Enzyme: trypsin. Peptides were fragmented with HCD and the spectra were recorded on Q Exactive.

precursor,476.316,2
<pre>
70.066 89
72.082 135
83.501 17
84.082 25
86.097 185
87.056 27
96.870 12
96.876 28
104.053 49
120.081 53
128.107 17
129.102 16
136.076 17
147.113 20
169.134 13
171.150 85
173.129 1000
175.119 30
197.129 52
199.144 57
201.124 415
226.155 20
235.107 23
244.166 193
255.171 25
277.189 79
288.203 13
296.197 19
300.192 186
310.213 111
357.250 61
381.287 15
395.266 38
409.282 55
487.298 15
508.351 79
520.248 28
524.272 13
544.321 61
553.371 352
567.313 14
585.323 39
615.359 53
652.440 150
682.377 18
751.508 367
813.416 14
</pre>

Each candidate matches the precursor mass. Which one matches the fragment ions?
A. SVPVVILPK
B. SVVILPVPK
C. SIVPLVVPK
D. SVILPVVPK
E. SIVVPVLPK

Answer: E, SIVVPVLPK.

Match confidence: almost certain
Assigned peaks: 70.066 imm P, 72.082 imm V, 84.082 imm K-NH3, 86.097 imm L/I, 129.102 y1-H2O, 147.113 y1, 169.134 VP-CO internal, 171.150 VV-CO internal, 173.129 a2, 197.129 VP internal, 199.144 VV internal, 201.124 b2, 226.155 y2-H2O, 244.166 y2, 277.189 y5 2+, 296.197 VVP internal, 300.192 b3, 310.213 PVL internal, 357.250 y3, 395.266 VVPV internal, 409.282 IVVP internal, 553.371 y5, 652.440 y6, 751.508 y7